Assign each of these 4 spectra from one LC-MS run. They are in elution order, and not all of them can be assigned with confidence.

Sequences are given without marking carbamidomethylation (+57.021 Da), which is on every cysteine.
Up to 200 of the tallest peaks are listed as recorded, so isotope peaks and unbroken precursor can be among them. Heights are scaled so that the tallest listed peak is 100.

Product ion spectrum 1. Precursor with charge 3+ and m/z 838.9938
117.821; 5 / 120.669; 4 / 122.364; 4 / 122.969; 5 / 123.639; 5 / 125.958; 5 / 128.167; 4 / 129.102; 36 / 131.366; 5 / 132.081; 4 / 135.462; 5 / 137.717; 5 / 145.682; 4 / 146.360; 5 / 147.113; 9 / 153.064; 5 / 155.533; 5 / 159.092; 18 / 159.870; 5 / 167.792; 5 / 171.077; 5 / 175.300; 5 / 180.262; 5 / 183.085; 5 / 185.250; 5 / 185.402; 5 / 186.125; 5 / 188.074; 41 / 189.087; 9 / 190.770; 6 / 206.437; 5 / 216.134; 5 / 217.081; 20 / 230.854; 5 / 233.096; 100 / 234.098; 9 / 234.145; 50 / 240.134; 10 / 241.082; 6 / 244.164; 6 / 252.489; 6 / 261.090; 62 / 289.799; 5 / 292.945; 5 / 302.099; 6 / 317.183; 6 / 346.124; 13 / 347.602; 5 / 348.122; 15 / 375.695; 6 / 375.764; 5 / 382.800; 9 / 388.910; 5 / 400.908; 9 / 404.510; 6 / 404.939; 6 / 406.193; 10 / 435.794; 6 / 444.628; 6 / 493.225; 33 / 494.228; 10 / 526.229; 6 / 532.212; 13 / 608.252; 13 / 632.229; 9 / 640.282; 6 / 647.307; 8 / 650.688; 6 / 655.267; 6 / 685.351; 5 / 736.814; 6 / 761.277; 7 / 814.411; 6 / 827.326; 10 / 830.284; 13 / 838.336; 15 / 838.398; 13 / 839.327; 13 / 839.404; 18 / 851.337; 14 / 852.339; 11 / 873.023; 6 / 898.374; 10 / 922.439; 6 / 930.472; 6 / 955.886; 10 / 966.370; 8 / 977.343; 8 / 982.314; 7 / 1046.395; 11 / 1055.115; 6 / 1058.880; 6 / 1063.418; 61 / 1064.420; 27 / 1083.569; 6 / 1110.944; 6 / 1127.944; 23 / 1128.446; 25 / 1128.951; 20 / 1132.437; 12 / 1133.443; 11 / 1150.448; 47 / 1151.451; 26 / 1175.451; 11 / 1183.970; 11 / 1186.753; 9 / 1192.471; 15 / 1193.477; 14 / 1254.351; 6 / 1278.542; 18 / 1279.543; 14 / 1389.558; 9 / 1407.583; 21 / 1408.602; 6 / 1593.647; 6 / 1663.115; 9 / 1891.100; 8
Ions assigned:
* 233.096 = a2
* 261.090 = b2
* 1063.418 = y10
* 234.145 = y2
* 1150.448 = y11
* 129.102 = y1-H2O
* 493.225 = y5
* 1064.420 = y10 13C
* 1151.451 = y11 13C
* 1128.446 = y20++ 13C
* 1127.944 = y20++
* 1407.583 = y13
* 217.081 = int(ES)
* 1128.951 = y20++ 13C2
* 1278.542 = y12
* 159.092 = imm(W)
* 1192.471 = y21++
* 348.122 = b3
* 1279.543 = y12 13C
* 851.337 = y8
* 608.252 = y6
* 346.124 = int(ESE)
* 532.212 = y10++
* 1132.437 = y11-H2O
* 1046.395 = y10-NH3
* 852.339 = y8 13C
* 1133.443 = y11-H2O 13C
* 494.228 = y5 13C
* 406.193 = y4
* 147.113 = y1
* 234.098 = a2 13C
* 189.087 = int(ES-CO)
* 966.370 = y9
* 216.134 = y2-H2O
Peptide: MESEEDSNWEKSPDNEDSGDSK
Probability correct: 0.99
Error: -0.7 ppm | Intensity explained: 57% | Bonds covered: 14 of 21

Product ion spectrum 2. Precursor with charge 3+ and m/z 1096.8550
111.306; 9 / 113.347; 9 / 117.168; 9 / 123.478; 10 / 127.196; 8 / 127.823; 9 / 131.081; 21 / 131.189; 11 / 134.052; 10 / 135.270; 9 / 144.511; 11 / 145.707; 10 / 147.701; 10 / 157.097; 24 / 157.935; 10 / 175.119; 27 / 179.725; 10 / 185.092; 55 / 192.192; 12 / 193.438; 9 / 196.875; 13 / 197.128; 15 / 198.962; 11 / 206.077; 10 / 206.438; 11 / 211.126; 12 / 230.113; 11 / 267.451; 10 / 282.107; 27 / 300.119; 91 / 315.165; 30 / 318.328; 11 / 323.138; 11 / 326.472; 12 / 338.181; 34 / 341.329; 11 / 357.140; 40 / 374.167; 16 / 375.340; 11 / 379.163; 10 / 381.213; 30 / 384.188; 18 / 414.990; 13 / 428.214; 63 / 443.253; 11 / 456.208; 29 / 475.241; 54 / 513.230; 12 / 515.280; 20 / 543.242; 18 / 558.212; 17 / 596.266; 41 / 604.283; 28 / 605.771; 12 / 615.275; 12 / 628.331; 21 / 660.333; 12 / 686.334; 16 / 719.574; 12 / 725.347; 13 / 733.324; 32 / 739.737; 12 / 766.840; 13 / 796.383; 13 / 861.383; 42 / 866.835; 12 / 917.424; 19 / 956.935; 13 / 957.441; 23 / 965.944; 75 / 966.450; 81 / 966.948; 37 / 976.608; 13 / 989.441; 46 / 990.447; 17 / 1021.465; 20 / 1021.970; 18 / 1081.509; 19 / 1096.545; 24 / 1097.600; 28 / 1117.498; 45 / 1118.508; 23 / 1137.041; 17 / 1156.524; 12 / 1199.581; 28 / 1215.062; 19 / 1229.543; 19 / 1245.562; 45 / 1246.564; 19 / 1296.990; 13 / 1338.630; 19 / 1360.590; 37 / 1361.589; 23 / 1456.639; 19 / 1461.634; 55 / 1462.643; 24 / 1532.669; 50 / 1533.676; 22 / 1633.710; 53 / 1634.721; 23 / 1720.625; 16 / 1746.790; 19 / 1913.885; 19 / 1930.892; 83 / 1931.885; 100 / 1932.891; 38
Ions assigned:
* 1931.885 = y16 13C
* 300.119 = int(PSD)
* 1930.892 = y16
* 966.450 = y16++ 13C
* 965.944 = y16++
* 185.092 = int(PS)
* 1461.634 = y11
* 475.241 = y3
* 1633.710 = y13
* 1532.669 = y12
* 989.441 = y7
* 1245.562 = y9
* 1117.498 = y8
* 861.383 = y6
* 596.266 = b7-H2O
* 357.140 = int(PSDG)
* 1932.891 = y16 13C2
* 966.948 = y16++ 13C2
* 1360.590 = y10
* 338.181 = y2
* 733.324 = y5
* 315.165 = int(LSN)
* 456.208 = int(PSDGV)
* 604.283 = y4
* 282.107 = int(PSD-H2O)
* 175.119 = y1
* 157.097 = int(GV)
* 1462.643 = y11 13C
* 1361.589 = y10 13C
* 1118.508 = y8 13C
* 957.441 = y16-NH3++
* 1634.721 = y13 13C
* 1533.676 = y12 13C
* 131.081 = a2
* 1021.465 = y17-NH3++
* 1746.790 = y14
* 917.424 = y15++
* 1246.564 = y9 13C
* 1021.970 = y17-NH3++ 13C
* 543.242 = int(PSDGVS)
* 1137.041 = y19++
* 990.447 = y7 13C
* 956.935 = y16-H2O++
* 796.383 = b9-H2O
* 766.840 = y12++
* 230.113 = int(TQ)
Peptide: GTPSDGVSLSNLTQPSLTATDQQQQEEHYR as its M+1 isotope
Probability correct: 0.90
Intensity explained: 65% | Bonds covered: 17 of 29

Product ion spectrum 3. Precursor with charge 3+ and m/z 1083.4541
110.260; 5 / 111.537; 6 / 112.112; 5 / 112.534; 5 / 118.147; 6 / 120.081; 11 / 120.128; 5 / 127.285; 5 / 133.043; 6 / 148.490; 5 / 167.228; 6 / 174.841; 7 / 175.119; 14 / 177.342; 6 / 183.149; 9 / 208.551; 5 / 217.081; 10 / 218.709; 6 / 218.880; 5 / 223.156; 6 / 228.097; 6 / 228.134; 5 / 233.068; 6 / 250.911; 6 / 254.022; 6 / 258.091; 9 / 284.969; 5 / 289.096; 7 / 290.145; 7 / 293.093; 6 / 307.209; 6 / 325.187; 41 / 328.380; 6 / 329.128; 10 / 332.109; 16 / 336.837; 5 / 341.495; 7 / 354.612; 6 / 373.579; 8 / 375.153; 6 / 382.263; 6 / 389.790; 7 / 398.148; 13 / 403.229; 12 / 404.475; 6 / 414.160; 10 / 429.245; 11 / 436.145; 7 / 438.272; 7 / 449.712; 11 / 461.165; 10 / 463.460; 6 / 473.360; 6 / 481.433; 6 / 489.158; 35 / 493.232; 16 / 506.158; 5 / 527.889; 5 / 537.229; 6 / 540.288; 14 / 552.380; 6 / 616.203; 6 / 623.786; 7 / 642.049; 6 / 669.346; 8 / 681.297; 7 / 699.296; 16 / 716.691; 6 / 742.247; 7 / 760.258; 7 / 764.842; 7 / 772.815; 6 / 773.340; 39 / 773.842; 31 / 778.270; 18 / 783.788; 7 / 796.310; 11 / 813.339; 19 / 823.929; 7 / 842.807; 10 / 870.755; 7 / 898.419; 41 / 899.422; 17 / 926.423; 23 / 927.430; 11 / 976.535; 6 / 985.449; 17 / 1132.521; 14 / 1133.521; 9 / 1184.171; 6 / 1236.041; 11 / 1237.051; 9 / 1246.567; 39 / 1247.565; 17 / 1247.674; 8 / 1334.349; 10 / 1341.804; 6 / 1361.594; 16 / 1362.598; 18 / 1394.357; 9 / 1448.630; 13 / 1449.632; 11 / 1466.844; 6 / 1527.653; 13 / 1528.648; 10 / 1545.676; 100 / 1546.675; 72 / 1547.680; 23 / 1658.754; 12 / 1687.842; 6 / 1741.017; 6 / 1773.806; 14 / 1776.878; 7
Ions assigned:
* 1545.676 = y13
* 1546.675 = y13 13C
* 898.419 = y7
* 325.187 = int(PLN)
* 1246.567 = y10
* 773.340 = y13++
* 489.158 = int(PCAC)
* 773.842 = y13++ 13C
* 1547.680 = y13 13C2
* 778.270 = b7
* 1362.598 = y11 13C
* 985.449 = y8
* 899.422 = y7 13C
* 1247.565 = y10 13C
* 1361.594 = y11
* 332.109 = int(SED)
* 493.232 = y8++
* 699.296 = int(PCACPL)
* 540.288 = y4
* 175.119 = y1
* 1132.521 = y9
* 1527.653 = y13-H2O
* 1448.630 = y12
* 403.229 = y3
* 1658.754 = y14
* 1449.632 = y12 13C
* 120.081 = imm(F)
* 1236.041 = y21++
* 449.712 = y7++
* 217.081 = int(SE)
* 414.160 = int(PSN[Deamidated]N)
* 1528.648 = y13-H2O 13C
* 329.128 = int(PCA)
* 1133.521 = y9 13C
* 258.091 = int(PC)
* 623.786 = y10++
* 760.258 = b7-H2O
* 438.272 = int(PLNI)
* 290.145 = y2
* 289.096 = int(CQ)
* 681.297 = y11++
* 228.097 = b3-H2O
* 375.153 = b4
* 133.043 = imm(C(cam))
* 228.134 = int(LN)
Peptide: GTSEDCQPCACPLNIPSN[Deamidated]NFSPTCHLDR
Probability correct: 0.98
Error: -0.7 ppm | Intensity explained: 63% | Bonds covered: 14 of 27

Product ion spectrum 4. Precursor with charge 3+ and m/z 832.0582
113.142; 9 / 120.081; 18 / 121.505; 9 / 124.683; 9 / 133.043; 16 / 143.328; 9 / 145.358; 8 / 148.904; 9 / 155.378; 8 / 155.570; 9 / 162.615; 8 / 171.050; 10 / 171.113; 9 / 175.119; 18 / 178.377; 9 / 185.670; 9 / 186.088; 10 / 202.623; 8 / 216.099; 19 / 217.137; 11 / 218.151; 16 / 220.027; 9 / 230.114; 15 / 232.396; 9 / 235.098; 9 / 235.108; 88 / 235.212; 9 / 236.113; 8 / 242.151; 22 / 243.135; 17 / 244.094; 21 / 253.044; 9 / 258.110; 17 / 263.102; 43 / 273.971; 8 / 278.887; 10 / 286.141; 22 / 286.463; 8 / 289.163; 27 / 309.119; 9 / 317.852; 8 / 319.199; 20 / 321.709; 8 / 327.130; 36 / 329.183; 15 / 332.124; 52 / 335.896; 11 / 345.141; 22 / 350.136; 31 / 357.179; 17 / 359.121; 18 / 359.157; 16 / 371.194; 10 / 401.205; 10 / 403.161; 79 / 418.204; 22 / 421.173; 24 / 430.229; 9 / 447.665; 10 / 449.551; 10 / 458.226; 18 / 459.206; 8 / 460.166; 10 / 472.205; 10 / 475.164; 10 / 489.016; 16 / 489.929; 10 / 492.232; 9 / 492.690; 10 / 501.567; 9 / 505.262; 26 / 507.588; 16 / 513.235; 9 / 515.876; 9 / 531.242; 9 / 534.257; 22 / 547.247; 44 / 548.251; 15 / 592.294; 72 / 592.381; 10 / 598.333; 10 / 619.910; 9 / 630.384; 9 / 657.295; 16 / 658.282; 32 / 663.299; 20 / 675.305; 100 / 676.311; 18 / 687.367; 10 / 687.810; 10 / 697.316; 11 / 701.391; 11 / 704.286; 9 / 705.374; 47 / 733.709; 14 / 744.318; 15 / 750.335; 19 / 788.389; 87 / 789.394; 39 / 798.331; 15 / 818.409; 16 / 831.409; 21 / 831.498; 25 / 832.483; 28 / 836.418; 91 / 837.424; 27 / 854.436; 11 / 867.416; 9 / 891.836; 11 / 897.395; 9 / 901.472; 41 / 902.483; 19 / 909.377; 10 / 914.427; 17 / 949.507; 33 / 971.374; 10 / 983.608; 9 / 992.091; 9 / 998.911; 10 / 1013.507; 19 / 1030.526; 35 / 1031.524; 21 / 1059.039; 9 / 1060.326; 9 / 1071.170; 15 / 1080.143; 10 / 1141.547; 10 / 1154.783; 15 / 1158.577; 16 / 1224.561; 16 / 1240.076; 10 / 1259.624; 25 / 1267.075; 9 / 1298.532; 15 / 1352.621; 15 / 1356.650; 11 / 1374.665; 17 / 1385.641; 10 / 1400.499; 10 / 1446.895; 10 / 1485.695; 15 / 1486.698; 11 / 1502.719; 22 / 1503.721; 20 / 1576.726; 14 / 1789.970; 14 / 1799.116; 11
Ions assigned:
* 675.305 = y5
* 235.108 = a2
* 788.389 = y6
* 403.161 = b4-H2O
* 332.124 = b3-H2O
* 547.247 = y4
* 263.102 = b2
* 901.472 = y7
* 789.394 = y6 13C
* 327.130 = int(QDT-H2O)
* 1030.526 = y8
* 658.282 = y5-NH3
* 350.136 = b3
* 289.163 = y2
* 1259.624 = y10
* 421.173 = b4
* 1502.719 = y12
* 242.151 = int(LQ)
* 534.257 = b5
* 418.204 = y3
* 345.141 = int(QDT)
* 1031.524 = y8 13C
* 244.094 = int(QD)
* 1503.721 = y12 13C
* 663.299 = b6
* 1013.507 = y8-NH3
* 216.099 = int(QD-CO)
* 750.335 = b7
* 902.483 = y7 13C
* 175.119 = y1
* 676.311 = y5 13C
* 120.081 = imm(F)
* 458.226 = int(SQ[Deamidated]LQ)
* 243.135 = int(LE)
* 258.110 = int(QE)
* 1374.665 = y11
* 357.179 = int(LQD)
* 1158.577 = y9
* 359.157 = int(TQE)
* 657.295 = y5-H2O
* 548.251 = y4 13C
* 230.114 = int(TQ)
* 1485.695 = y12-NH3
* 1486.698 = y12-NH3 13C
* 1356.650 = y11-H2O
* 1141.547 = y9-NH3
* 371.194 = int(Q[Deamidated]LQ)
* 401.205 = int(SALE)
* 236.113 = a2 13C
Peptide: DFSALESQ[Deamidated]LQDTQELLQEENR
Probability correct: 0.80
Not ruled out: DFSALESQLQ[Deamidated]DTQELLQEENR 0.10

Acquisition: Organism: Homo sapiens. The sample: clinical group: histologically normal; time: adult; material: pancreas; extract: basic reversed-phase peptide fractionation; method: basic reversed-phase fractionation, LTQ Orbitrap Elite; fraction: 08. Protein cleavage by trypsin. Fragmentation by HCD.